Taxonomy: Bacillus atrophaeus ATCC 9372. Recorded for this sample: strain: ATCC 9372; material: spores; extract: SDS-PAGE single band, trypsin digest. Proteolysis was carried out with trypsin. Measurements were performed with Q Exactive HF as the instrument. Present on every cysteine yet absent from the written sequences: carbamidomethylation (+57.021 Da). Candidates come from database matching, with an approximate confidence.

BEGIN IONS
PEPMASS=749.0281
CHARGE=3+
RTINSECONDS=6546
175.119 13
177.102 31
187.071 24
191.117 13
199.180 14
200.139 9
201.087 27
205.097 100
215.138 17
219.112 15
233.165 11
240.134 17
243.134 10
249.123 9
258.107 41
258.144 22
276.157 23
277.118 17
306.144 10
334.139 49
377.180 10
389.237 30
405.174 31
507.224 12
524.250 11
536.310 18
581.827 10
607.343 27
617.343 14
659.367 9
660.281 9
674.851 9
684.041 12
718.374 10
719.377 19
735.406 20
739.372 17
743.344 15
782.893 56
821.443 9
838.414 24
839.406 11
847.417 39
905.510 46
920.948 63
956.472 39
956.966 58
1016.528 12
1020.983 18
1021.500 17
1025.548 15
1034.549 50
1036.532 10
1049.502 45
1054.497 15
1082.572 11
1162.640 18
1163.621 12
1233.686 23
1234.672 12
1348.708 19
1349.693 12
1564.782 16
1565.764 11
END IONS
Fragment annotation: [(177.102, "a2"), (187.071, "int. GE"), (191.117, "int. AF-CO"), (200.139, "int. AK"), (201.087, "int. EA"), (205.097, "b2"), (215.138, "int. LE-CO"), (219.112, "int. AF"), (243.134, "int. LE"), (249.123, "int. FE-CO"), (258.107, "int. GEA"), (258.144, "y2-H2O"), (276.157, "y2"), (277.118, "int. FE"), (306.144, "a3"), (334.139, "b3"), (377.180, "a4"), (389.237, "y3"), (405.174, "b4"), (536.310, "y4"), (581.827, "y10 2+"), (607.343, "y5"), (617.343, "y11 2+"), (674.851, "y12 2+"), (718.374, "y6-NH3"), (735.406, "y6"), (739.372, "y13 2+"), (743.344, "precursor-NH3 3+"), (782.893, "y14 2+"), (838.414, "y15-H2O 2+"), (847.417, "y15 2+"), (905.510, "y8"), (920.948, "y16 2+"), (956.472, "y17 2+"), (956.966, "y17 2+ isotope"), (1016.528, "y9-H2O"), (1020.983, "y18 2+"), (1034.549, "y9"), (1049.502, "y19 2+"), (1162.640, "y10"), (1233.686, "y11"), (1348.708, "y12"), (1564.782, "y14")]
Putative peptide: FGEAFESEDAKEGIQAFLEK
Assignment confidence: firm
Mods: none
Precursor mass error: +1.7 ppm
Matched intensity: 81%
Bond coverage: 17 of 19
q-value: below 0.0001
Species: Bacillus atrophaeus
Observed mass: 2244.062 Da